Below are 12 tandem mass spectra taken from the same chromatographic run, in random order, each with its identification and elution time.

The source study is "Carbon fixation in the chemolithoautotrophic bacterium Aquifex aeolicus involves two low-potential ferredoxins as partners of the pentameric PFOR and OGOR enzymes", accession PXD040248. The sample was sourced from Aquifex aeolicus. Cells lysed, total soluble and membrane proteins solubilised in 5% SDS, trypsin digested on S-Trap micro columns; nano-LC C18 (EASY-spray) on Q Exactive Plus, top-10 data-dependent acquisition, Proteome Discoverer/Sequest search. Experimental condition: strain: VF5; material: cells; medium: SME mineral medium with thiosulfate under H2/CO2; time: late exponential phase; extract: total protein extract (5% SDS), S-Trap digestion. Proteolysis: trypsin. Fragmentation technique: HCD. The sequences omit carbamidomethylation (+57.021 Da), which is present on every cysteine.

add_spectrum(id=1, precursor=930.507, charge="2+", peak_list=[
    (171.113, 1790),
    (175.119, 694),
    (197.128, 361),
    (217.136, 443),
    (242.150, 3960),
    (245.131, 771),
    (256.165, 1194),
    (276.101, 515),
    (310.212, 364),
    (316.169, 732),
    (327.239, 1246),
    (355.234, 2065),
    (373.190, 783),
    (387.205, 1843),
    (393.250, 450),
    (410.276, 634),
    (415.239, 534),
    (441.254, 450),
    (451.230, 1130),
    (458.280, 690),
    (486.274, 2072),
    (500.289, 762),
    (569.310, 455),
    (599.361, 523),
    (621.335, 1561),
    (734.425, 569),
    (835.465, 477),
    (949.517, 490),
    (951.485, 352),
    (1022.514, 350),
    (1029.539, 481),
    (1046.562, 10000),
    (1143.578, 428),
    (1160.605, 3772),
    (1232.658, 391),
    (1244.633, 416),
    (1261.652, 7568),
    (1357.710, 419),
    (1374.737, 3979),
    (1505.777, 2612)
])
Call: VAALMITNPNTLGIFER (prob. 0.99)
Fragment ions: b2 171.113, y1 175.119, int(LM-CO) 217.136, b3 242.150, int(LM) 245.131, int(AAL) 256.165, int(ALM) 316.169, a4 327.239, b4 355.234, int(AALM) 387.205, y3 451.230, a5 458.280, b5 486.274, b6 599.361, y5 621.335, y6 734.425, y7 835.465, y8 949.517, y9-NH3 1029.539, y9 1046.562, y10-NH3 1143.578, y10 1160.605, y11-NH3 1244.633, y11 1261.652, y12-NH3 1357.710, y12 1374.737, y13 1505.777
Eluted at 136.5 min

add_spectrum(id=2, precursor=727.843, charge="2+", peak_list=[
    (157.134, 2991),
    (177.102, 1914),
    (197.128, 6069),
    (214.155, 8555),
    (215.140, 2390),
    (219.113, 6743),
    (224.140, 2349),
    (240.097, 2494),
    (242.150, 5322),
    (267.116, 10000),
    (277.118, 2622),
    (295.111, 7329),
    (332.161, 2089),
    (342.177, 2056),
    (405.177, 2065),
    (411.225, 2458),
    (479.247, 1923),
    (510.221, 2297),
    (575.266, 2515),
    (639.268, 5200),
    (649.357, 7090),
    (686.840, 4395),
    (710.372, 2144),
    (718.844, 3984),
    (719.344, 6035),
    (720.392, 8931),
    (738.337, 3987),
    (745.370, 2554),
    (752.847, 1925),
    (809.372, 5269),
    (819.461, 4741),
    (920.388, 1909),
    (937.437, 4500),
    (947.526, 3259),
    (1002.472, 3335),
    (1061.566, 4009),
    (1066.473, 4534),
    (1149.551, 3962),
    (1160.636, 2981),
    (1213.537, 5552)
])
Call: QLFEQAVEM[+15.9949]SEK (prob. 0.99)
Fragment ions: a2 214.155, b2-H2O 224.140, b2 242.150, int(FEQ) 405.177, y4 510.221, y5-CH4SO 575.266, y5 639.268, parent-H2O^2 718.844, parent-NH3^2 719.344, y6 738.337, y7-CH4SO 745.370, y7 809.372, y8 937.437, y9-CH4SO 1002.472, y9 1066.473, y10-CH4SO 1149.551, y10 1213.537
Eluted at 99.2 min

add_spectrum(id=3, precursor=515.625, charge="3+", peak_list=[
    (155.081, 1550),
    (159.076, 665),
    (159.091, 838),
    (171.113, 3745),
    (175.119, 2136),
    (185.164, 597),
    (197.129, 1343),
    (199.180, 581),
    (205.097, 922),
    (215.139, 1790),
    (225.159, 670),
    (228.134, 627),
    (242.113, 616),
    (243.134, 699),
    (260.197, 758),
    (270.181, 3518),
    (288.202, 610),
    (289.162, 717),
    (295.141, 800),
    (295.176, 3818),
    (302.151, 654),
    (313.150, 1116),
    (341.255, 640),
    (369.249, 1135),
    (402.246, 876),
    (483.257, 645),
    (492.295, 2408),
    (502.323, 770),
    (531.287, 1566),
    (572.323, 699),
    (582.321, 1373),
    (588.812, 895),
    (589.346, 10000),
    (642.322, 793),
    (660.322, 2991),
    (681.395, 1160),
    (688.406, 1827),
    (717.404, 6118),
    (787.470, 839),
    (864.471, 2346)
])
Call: VAVVPGSAFGAPGFLR (prob. 0.99)
Fragment ions: int(PG) 155.081, int(SA) 159.076, b2 171.113, y1 175.119, int(VP) 197.129, int(FG) 205.097, int(PGS) 242.113, b3 270.181, y2 288.202, y5^2 295.176, int(PGF) 302.151, int(PGSA) 313.150, a4 341.255, b4 369.249, y4 492.295, y5-NH3 572.323, y12^2 588.812, y5 589.346, b8 681.395, y7 717.404, y8 864.471
Eluted at 130.7 min

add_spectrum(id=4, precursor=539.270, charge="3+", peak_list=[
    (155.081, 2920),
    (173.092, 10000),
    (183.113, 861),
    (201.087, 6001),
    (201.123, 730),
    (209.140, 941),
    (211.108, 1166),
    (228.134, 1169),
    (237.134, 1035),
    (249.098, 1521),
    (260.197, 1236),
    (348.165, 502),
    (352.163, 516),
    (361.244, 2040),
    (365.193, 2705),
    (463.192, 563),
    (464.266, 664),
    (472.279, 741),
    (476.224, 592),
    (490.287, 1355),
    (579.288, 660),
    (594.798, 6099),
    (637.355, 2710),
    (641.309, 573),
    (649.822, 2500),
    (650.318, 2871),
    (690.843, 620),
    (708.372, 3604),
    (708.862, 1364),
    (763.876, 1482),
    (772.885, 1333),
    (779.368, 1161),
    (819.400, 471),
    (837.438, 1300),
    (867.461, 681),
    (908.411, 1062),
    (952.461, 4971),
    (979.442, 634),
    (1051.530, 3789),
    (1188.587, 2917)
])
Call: AEVQHVDEAFETLK (prob. 0.99)
Fragment ions: a2 173.092, b2 201.087, int(VQ) 228.134, y4-NH3^2 237.134, y2 260.197, int(HVD) 352.163, y3 361.244, int(VQH) 365.193, y4-H2O 472.279, y4 490.287, y10^2 594.798, y5 637.355, y11-H2O^2 649.822, y11-NH3^2 650.318, y13-H2O^2 763.876, y13^2 772.885, b7 779.368, y7 837.438, b8 908.411, y8 952.461, b9 979.442, y9 1051.530, y10 1188.587
Eluted at 89.0 min

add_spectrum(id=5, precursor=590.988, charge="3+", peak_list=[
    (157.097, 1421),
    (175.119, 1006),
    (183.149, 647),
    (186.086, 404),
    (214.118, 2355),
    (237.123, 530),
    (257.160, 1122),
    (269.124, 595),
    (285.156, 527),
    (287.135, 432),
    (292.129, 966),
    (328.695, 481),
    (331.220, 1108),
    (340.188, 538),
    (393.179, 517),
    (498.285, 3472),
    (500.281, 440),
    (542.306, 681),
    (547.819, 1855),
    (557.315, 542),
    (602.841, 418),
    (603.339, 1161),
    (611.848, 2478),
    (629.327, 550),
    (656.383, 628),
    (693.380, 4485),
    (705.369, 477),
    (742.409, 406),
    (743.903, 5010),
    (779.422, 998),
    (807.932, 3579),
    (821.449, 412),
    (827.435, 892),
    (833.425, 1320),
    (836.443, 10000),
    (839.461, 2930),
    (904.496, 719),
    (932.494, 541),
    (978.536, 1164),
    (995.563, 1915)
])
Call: VGGATYQVPIEVPERR (prob. 0.99)
Fragment ions: b2 157.097, y1 175.119, int(GGA) 186.086, b3 214.118, a4 257.160, b4 285.156, int(GGAT) 287.135, int(YQ) 292.129, y5^2 328.695, y2 331.220, int(PIE) 340.188, int(TYQ) 393.179, y8^2 498.285, y9^2 547.819, y4 557.315, y10-H2O^2 602.841, y10-NH3^2 603.339, y10^2 611.848, y5 656.383, y11^2 693.380, y12^2 743.903, y13^2 779.422, y14^2 807.932, y15-H2O^2 827.435, y15^2 836.443, y8-NH3 978.536, y8 995.563
Eluted at 91.8 min

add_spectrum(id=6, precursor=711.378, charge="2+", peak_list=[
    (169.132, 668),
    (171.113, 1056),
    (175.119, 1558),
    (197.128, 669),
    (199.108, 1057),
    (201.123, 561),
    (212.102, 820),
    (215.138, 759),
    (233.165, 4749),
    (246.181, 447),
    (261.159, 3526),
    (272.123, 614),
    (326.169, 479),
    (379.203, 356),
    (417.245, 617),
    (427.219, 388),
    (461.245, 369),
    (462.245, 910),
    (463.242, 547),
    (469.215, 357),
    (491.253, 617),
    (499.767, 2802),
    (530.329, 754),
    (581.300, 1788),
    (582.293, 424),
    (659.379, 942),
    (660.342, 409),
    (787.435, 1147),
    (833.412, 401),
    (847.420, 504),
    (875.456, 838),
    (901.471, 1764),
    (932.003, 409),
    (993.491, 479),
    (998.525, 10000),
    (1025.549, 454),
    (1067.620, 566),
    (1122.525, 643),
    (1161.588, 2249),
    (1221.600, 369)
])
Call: FLYPNQEIIER (prob. 0.99)
Fragment ions: y1 175.119, int(PN) 212.102, a2 233.165, b2 261.159, y3 417.245, y8-NH3^2 491.253, y8^2 499.767, y4 530.329, y9^2 581.300, y6 787.435, y7 901.471, y8 998.525, y9 1161.588
Eluted at 108.7 min

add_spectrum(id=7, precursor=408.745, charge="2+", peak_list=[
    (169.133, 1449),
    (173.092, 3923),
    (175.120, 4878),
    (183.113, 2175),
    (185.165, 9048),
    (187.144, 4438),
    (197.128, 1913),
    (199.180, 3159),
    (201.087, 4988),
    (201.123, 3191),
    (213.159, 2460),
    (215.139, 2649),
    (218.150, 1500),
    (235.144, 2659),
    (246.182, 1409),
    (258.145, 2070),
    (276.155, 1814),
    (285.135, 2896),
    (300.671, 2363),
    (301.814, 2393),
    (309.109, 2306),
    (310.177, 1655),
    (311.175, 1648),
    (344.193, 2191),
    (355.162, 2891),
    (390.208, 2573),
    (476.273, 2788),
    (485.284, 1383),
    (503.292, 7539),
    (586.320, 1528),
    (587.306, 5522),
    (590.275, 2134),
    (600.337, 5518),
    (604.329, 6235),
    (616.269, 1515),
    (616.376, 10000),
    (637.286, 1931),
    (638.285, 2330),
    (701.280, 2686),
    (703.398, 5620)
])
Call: IVQSIEK (prob. 0.95)
Fragment ions: a2 185.165, b2 213.159, y2-H2O 258.145, y2 276.155, y4 476.273, y5-H2O 586.320, y5-NH3 587.306, y5 604.329, y6 703.398
Eluted at 29.4 min

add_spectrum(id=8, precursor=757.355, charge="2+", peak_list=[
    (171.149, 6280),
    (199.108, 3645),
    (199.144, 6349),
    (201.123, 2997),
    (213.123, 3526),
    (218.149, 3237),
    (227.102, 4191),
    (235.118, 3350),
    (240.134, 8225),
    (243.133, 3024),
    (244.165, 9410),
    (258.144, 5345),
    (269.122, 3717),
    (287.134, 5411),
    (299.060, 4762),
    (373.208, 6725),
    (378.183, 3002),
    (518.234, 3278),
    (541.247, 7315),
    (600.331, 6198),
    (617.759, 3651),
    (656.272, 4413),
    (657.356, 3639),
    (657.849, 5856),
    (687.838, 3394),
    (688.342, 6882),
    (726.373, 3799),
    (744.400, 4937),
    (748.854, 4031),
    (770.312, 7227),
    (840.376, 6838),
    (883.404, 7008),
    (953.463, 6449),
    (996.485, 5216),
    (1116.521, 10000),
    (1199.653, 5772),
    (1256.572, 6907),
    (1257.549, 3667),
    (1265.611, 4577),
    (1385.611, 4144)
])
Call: KEMELLNDYCAK (prob. 0.99)
Fragment ions: y2-NH3 201.123, y2 218.149, b2-H2O 240.134, b2 258.144, y3 378.183, b4 518.234, y4 541.247, y5 656.272, b6 744.400, parent-NH3^2 748.854, y6 770.312, y7 883.404, y8 996.485, y10 1256.572, y11 1385.611
Eluted at 76.1 min

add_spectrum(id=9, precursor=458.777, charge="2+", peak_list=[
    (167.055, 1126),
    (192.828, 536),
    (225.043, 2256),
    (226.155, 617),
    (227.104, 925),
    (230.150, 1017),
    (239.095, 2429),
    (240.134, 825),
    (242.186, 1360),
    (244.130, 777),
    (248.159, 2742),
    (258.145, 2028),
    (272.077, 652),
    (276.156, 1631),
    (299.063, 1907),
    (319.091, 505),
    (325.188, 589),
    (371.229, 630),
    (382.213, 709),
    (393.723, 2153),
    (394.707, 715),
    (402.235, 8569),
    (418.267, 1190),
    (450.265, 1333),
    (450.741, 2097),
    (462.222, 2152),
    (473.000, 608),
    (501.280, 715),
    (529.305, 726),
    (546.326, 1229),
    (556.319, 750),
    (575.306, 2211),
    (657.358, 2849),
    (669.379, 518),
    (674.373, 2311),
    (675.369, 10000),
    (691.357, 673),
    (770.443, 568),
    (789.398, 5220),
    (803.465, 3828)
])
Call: IKEQGITK (prob. 0.99)
Fragment ions: y2-H2O 230.150, int(KE-H2O) 240.134, b2 242.186, y2 248.159, int(KE) 258.145, b3 371.229, y7-NH3^2 393.723, y7^2 402.235, y4 418.267, parent-NH3^2 450.265, y5-NH3 529.305, y5 546.326, y6-H2O 657.358, y6 675.369, b7 770.443, y7 803.465
Apparently also in the isolation window: KDVIGEEK, charge 2, m/z 459.25; its peaks: b2 244.130, y2 276.156, y4 462.222, y5 575.306, y6 674.373, y7 789.398
Eluted at 15.8 min

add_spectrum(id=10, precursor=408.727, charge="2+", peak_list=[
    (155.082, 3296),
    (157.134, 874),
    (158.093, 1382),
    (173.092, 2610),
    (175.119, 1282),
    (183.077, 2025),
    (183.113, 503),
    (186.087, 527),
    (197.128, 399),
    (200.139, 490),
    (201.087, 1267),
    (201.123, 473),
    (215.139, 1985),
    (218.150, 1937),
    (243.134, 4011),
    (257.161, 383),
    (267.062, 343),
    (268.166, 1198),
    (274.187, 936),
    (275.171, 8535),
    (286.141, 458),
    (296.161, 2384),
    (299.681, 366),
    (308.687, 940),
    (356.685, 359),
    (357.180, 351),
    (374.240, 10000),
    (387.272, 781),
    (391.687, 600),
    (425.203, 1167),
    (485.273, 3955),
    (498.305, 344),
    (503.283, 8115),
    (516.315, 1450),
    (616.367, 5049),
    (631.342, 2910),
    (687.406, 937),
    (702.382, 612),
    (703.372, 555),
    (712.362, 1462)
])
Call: EALEVGAK (prob. 0.99)
Fragment ions: a2 173.092, b2-H2O 183.077, y2-H2O 200.139, b2 201.087, y2-NH3 201.123, int(LE-CO) 215.139, y2 218.150, int(LE) 243.134, y3-H2O 257.161, y3 275.171, int(EVG) 286.141, b3-H2O 296.161, y6-H2O^2 299.681, y6^2 308.687, int(EVGA) 357.180, y4 374.240, b4-H2O 425.203, y5-H2O 485.273, y5 503.283, y6 616.367, y7 687.406
Eluted at 34.0 min

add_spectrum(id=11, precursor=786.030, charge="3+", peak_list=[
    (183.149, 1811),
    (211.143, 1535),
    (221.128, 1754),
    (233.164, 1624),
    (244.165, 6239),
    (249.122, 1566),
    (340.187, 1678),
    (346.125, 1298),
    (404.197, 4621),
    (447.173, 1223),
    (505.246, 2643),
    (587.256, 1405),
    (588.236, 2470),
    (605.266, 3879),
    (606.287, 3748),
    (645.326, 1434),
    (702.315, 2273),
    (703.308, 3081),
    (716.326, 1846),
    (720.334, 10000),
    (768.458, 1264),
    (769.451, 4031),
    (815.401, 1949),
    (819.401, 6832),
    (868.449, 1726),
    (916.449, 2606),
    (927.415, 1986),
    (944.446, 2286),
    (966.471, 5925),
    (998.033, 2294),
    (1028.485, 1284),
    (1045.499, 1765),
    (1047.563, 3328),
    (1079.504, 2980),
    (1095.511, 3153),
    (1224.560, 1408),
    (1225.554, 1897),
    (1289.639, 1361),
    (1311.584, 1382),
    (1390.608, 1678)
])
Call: FTGQGNPLETSEEFVNTTCPK (prob. 0.99)
Fragment ions: int(PL-CO) 183.149, int(PL) 211.143, a2 221.128, y2 244.165, b2 249.122, int(PLE) 340.187, int(SEE) 346.125, y3 404.197, int(ETSE) 447.173, y4 505.246, b6-H2O 587.256, b6-NH3 588.236, b6 605.266, y5 606.287, b7 702.315, y6-NH3 703.308, y6 720.334, b8 815.401, y7 819.401, a9 916.449, b9-NH3 927.415, b9 944.446, y8 966.471, b10 1045.499, y9 1095.511, y10 1224.560, y10+i 1225.554, y11 1311.584, b13 1390.608
Eluted at 126.1 min

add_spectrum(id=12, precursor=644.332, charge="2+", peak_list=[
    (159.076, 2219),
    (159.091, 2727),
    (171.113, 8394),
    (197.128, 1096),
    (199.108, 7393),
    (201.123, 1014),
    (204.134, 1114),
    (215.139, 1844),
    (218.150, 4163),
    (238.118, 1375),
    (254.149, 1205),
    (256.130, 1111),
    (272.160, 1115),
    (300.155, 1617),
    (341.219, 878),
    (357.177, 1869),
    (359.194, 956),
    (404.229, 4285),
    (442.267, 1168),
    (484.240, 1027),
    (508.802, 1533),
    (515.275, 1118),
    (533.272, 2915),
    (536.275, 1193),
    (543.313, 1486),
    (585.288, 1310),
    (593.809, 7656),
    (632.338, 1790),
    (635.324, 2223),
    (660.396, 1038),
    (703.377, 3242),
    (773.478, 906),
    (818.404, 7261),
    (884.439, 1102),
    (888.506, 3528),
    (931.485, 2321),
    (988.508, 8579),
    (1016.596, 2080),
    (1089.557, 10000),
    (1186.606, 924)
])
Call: TPTGLDAVEWAK (prob. 0.99)
Fragment ions: imm. W 159.091, a2 171.113, b2 199.108, y2-NH3 201.123, y2 218.150, int(PTG-H2O) 238.118, int(PTG) 256.130, a3 272.160, b3 300.155, b4 357.177, y3 404.229, int(PTGLD) 484.240, y4 533.272, y10-H2O^2 536.275, b6 585.288, y11^2 593.809, y5 632.338, parent-H2O^2 635.324, y6 703.377, y7 818.404, b9 884.439, y8 931.485, y9 988.508, y10 1089.557, y11 1186.606
Apparently also in the isolation window: SALKDIVELTAK, charge 2, m/z 644.38; its peaks: b2 159.076, y6 660.396, y7 773.478, y8 888.506, y9 1016.596
Eluted at 105.8 min